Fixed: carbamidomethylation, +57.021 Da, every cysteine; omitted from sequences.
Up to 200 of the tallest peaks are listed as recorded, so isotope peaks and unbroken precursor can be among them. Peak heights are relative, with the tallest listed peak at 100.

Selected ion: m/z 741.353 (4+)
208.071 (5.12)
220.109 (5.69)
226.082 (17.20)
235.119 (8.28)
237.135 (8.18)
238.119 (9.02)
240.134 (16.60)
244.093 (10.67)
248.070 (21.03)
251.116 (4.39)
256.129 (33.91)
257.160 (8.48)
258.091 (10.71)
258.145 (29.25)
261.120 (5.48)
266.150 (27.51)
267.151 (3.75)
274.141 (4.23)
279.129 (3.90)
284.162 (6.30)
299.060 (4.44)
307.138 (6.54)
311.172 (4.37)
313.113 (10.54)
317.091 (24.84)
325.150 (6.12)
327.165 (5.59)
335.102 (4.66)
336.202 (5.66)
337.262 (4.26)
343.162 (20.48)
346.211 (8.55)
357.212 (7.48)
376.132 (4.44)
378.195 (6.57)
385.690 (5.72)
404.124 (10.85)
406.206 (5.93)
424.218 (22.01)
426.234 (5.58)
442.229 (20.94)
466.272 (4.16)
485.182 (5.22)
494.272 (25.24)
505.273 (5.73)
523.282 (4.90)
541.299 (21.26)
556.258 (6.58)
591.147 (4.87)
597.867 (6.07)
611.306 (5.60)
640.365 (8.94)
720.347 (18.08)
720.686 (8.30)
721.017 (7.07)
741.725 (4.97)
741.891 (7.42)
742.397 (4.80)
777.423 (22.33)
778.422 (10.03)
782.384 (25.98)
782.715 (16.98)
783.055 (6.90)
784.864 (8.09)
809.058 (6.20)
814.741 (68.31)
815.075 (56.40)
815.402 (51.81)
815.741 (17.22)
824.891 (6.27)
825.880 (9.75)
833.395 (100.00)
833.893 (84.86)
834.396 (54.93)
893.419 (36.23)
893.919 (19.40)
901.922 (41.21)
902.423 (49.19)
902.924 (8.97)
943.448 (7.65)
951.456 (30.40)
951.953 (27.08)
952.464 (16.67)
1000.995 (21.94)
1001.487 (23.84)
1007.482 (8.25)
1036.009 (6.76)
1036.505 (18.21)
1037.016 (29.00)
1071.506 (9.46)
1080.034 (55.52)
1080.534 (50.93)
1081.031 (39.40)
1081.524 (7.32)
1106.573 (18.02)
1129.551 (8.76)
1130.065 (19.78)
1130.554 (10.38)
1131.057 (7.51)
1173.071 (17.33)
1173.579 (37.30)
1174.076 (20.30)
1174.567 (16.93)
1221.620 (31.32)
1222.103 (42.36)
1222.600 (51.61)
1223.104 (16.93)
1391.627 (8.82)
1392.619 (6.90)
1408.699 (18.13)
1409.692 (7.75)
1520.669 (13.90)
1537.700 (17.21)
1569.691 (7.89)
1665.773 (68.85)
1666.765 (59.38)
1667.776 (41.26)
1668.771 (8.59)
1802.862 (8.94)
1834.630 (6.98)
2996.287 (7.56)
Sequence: VSSSCPSVSAVVHPCTSNPYRASWAQK (99%)
Modifications: only the fixed ones | Calculated mass: 2961.3862 Da | Bond coverage: 15 of 26 | Protein's organism: Salmo salar | Stretches of unproven order: V1-S3, S4-C5, T16-N18, Y20-W24, A25-K27
Peak identities:
  235.119 int. HP
  237.135 int. VH
  248.070 int. SC
  256.129 b3-H2O
  257.160 y2-H2O
  258.091 int. CP
  258.145 y2-NH3
  266.150 int. PSV-H2O
  267.151 int. PSV-H2O iso1
  274.141 b3
  284.162 int. PSV
  317.091 int. SSC-H2O
  335.102 int. SSC
  336.202 int. VVH
  343.162 b4-H2O
  346.211 y3
  357.212 int. VSAV
  442.229 int. PSVSA
  505.273 y8^2
  541.299 int. PSVSAV
  720.347 y19^3
  720.686 y19^3 iso1
  721.017 y19^3 iso2
  782.384 y21^3
  782.715 y21^3 iso1
  783.055 y21^3 iso2
  784.864 y13^2
  814.741 y22^3
  815.075 y22^3 iso1
  824.891 y14-NH3^2
  833.395 y14^2
  833.893 y14^2 iso1
  834.396 y14^2 iso2
  893.419 y15-NH3^2
  893.919 y15-NH3^2 iso1
  901.922 y15^2
  902.423 y15^2 iso1
  902.924 y15^2 iso2
  951.456 y16^2
  951.953 y16^2 iso1
  1000.995 y17^2
  1036.505 y18^2
  1037.016 y18^2 iso1
  1071.506 y19-NH3^2
  1080.034 y19^2
  1080.534 y19^2 iso1
  1081.031 y19^2 iso2
  1081.524 y19^2 iso3
  1106.573 y9
  1129.551 y20^2
  1173.071 y21^2
  1173.579 y21^2 iso1
  1174.076 y21^2 iso2
  1221.620 y22^2
  1408.699 y12
  1409.692 y12 iso1
  1665.773 y14
  1666.765 y14 iso1
  1667.776 y14 iso2
  1668.771 y14 iso3
  1802.862 y15

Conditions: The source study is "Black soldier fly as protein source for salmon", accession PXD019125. This sample is of Salmo salar origin. Skin mucus soluble protein (20 µg in PBS, pH 8 with ammonium bicarbonate) digested with trypsin overnight; nanoLC (Ultimate 3000) coupled to Q Exactive LC-MS/MS; MaxQuant label-free (MaxLFQ) quantification against salmon proteome. Sample conditions: material: skin mucus; time: 7 weeks of feeding. For digestion, trypsin was used. Acquisition details: instrument Q Exactive, fragmentation HCD.